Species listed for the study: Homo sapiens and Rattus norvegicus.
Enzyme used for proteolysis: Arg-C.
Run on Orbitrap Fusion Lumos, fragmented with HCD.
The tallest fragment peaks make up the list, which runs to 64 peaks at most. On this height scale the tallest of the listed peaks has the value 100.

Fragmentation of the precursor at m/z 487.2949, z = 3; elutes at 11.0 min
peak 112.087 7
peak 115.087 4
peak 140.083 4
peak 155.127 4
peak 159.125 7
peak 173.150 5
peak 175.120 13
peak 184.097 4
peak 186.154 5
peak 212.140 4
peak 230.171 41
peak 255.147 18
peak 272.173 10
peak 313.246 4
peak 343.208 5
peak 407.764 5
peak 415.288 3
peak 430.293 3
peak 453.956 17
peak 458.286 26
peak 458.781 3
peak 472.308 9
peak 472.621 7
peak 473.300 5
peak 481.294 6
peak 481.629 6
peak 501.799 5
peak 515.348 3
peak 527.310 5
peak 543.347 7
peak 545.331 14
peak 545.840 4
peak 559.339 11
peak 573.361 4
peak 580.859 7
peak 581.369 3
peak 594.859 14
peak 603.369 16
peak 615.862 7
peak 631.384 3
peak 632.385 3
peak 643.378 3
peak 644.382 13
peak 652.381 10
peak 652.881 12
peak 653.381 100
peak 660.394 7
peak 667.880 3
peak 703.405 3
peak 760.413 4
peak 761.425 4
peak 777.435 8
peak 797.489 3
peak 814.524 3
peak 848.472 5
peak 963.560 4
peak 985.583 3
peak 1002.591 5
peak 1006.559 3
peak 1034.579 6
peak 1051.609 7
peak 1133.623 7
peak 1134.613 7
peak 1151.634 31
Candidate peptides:
- [+229.1629]-K[+100.0160]STGGK[+229.1629]APR (fairly confident, 90%)
Error: +4.7 ppm; Bond coverage: 6 of 8; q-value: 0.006; Precursor neutral mass: 1458.863 Da; Order taken from the database: S2-T3
Ions assigned: 175.120 y1; 272.173 y2; 343.208 y3; 814.524 y6; 407.764 y6++; 1002.591 y8; 501.799 y8++; 458.286 b1; 760.413 b5; 559.339 b6++; 594.859 b7++; 643.378 b8++; 255.147 y2-NH3; 797.489 y6-NH3; 985.583 y8-NH3; 527.310 b2-H2O; 430.293 a1; 481.294 prec-H2O+++; 481.629 prec-NH3+++; 472.308 int(GGK[+229.1629]); 543.347 int(GGK[+229.1629]A); 573.361 int(TGGK[+229.1629]); 112.087 imm(R-NH3); 230.171 whole tag